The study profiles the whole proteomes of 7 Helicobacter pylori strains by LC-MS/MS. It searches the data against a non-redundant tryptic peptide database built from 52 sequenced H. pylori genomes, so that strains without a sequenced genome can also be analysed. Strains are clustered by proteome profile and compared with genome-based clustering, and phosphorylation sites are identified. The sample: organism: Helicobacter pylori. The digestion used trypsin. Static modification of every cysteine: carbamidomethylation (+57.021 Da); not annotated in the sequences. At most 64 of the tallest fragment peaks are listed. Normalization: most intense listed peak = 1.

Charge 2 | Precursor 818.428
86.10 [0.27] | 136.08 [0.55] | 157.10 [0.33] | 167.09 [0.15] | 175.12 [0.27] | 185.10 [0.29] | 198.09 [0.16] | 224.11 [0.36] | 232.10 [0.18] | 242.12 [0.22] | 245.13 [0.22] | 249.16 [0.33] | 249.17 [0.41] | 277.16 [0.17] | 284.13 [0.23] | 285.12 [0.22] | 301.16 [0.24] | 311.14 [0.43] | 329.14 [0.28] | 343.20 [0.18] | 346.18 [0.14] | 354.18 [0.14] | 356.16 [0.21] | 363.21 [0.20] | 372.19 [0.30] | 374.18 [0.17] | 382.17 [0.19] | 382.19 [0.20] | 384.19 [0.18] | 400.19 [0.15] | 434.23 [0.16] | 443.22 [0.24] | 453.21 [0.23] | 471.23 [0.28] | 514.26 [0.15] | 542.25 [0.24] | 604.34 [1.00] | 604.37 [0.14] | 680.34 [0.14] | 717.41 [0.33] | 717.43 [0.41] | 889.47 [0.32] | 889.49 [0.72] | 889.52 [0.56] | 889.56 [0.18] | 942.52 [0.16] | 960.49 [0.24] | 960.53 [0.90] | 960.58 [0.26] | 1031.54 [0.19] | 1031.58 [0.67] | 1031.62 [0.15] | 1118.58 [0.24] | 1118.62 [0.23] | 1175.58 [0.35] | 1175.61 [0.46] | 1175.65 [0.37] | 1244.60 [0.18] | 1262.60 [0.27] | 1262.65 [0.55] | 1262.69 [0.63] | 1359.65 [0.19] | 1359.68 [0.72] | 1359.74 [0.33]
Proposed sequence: YLPSGSAAATIGLATSR, 99%
Chemical formula: C71H118N20O24 | Calculated monoisotopic mass: 1634.8628 Da | Matched intensity: 44% | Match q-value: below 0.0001 | Organism: Helicobacter pylori | Order taken from the database: Y1-L2, A9-T10, G12-L13, T15-S16
Annotation:
  136.08 a1
  175.12 y1
  245.13 y2-17
  249.16 a2
  277.16 b2
  329.14 int PSGS
  343.20 int ATIG
  346.18 y3-17
  363.21 y3
  400.19 int PSGSA
  434.23 y4
  443.22 b4-18
  471.23 int PSGSAA
  604.34 y6
  680.34 y15(2+)
  717.43 y7
  889.52 y9
  942.52 y10-18
  960.53 y10
  1031.58 y11
  1118.62 y12
  1175.65 y13
  1262.69 y14
  1359.74 y15